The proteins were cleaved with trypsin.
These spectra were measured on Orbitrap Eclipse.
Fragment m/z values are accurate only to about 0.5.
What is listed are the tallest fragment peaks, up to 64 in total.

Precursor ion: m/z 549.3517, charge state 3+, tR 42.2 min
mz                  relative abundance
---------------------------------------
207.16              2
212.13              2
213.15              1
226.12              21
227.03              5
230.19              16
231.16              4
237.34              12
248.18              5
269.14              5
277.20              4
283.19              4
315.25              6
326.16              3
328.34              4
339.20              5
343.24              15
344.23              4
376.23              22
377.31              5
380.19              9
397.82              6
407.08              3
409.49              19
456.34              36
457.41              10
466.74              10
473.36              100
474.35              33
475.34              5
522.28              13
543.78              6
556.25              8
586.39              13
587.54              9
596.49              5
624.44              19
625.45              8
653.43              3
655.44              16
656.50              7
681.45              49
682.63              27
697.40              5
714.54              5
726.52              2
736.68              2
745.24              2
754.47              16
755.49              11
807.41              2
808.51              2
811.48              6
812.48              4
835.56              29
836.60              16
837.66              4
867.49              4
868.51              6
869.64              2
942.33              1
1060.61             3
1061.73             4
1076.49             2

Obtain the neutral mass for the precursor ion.
1645.033 Da; that is (m/z − 1.00728) times 3.

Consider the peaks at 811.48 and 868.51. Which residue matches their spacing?
The gap comes to 57.03. The residue that fits is glycine (G), residue mass 57.02.

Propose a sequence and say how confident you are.
(tmt)-LLPAGPGPQLPK(tmt) (prob. 99%)

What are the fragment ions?
| m/z | ion |
|---|---|
| 473.36 | y2 |
| 681.45 | b5 |
| 456.34 | b2 |
| 474.35 | y2 13C |
| 835.56 | b7 |
| 682.63 | b5 13C |
| 376.23 | y1 |
| 624.44 | b4 |
| 409.49 | b7-H2O 2+ |
| 836.60 | b7 13C |
| 343.24 | b1 |
| 522.28 | b9-H2O 2+ or b9-NH3 2+ |
| 586.39 | y3 |
| 237.34 | y2 2+ |
| 466.74 | b8 2+ |
| 457.41 | b2 13C |
| 625.45 | b4 13C |
| 868.51 | y6 |
| 315.25 | a1 |
| 811.48 | y5 |
| 697.40 | y4-NH3 |
| 377.31 | y1 13C |
| 714.54 | y4 |
| 812.48 | y5 13C |
| 653.43 | a5 |
| 1060.61 | b9 |
| 869.64 | y6 13C |

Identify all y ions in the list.
y1, y2, y3, y4, y5 and y6.

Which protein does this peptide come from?
DENN domain-containing protein 2D (Dennd2d, Q91VV4), residues 141 to 152.

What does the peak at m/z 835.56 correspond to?
What appears at m/z 835.56 is b7, namely the first 7 residues (LLPAGPG), charge 1+.

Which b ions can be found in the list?
b1, b2, b4, b5, b7, b8 and b9.